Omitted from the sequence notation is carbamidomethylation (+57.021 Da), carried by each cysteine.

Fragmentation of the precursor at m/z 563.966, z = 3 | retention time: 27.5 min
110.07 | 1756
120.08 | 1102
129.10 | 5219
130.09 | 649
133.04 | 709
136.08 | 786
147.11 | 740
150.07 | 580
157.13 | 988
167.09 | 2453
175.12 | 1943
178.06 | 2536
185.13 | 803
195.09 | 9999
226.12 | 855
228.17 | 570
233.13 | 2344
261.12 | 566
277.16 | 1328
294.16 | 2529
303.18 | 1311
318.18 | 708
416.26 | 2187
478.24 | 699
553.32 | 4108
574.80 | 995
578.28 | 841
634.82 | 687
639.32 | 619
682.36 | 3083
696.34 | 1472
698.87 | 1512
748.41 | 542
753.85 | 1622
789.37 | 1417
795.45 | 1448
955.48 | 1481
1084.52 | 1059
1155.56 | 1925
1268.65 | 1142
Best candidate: GHVKLAECLEHLQR (high)
Molecular formula: C72H120N24O21S
Theoretical neutral mass: 1688.8781 Da
Cleavages seen: 12 of 13
Order taken from the database: G1-H2
Peak labels: 175.12 = y1; 303.18 = y2; 416.26 = y3; 553.32 = y4; 277.16 = y4^2+; 682.36 = y5; 795.45 = y6; 955.48 = y7; 478.24 = y7^2+; 1084.52 = y8; 1155.56 = y9; 578.28 = y9^2+; 1268.65 = y10; 634.82 = y10^2+; 698.87 = y11^2+; 748.41 = y12^2+; 195.09 = b2; 294.16 = b3; 167.09 = a2; 157.13 = int(LA-CO); 185.13 = int(LA); 228.17 = int(VK); 110.07 = imm. H; 133.04 = imm. C(cam)

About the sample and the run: Recorded for this sample: run type: standard. Precursor fragmentation: HCD. The peptides are synthetic standards.